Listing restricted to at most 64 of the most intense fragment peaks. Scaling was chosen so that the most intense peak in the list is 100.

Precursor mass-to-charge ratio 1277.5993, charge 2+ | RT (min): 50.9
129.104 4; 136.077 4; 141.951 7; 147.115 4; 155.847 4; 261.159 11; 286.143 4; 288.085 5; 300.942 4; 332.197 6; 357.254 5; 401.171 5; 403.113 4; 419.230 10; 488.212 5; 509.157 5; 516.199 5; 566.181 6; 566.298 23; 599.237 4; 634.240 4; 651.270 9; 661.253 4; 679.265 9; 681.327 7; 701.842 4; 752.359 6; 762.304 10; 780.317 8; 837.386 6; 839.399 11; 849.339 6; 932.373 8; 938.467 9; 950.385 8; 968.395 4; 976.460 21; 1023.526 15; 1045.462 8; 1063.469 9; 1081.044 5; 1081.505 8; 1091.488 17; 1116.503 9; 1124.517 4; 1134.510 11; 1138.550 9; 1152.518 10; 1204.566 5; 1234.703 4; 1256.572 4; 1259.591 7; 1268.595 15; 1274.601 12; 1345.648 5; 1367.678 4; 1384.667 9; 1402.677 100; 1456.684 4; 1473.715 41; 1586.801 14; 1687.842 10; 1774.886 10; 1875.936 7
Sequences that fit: {"YDDDGLTSTLAPTIDHSADFSANK": "99%"}
Precursor mass error: +13.0 ppm | Matched intensity: 82% | Backbone bonds with an ion: 21 of 23 | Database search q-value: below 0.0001 | Source protein: HIT family protein (C122C_0291, A0A9Q3XSW8) | Species: Leuconostoc gasicomitatum
Fragment assignments: y1-H2O+ = 129.10, immonium Y = 136.08, y1+ = 147.12, y2+ = 261.16, internal-DGL = 286.14, internal-DDG = 288.09, y3+ = 332.20, internal-DDGL = 401.17, internal-DDDG = 403.11, y4+ = 419.23, b4+ = 509.16, b5+ = 566.18, y5+ = 566.30, a6+ = 651.27, b6-H2O+ = 661.25, b6+ = 679.27, y6+ = 681.33, y13++ = 701.84, y7+ = 752.36, b7-H2O+ = 762.30, b7+ = 780.32, y8+ = 839.40, b8-H2O+ = 849.34, y18++ = 938.47, b9-H2O+ = 950.39, b9+ = 968.40, y9+ = 976.46, y20++ = 1023.53, b10-H2O+ = 1063.47, y21++ = 1081.04, y10+ = 1091.49, a11+ = 1124.52, b11-H2O+ = 1134.51, y22++ = 1138.55, b11+ = 1152.52, y11+ = 1204.57, precursor-H2O++ = 1268.60, y13-H2O+ = 1384.67, y13+ = 1402.68, y14-NH3+ = 1456.68, y14+ = 1473.72, y15+ = 1586.80, y16+ = 1687.84, y17+ = 1774.89, y18+ = 1875.94

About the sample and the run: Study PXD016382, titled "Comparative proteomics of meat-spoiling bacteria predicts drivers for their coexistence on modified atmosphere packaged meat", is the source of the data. Sample conditions: material: bacterial cells; medium: meat simulation medium; time: exponential growth phase. The protease here was trypsin. Tandem mass spectra were obtained on Q Exactive HF-X by means of HCD fragmentation.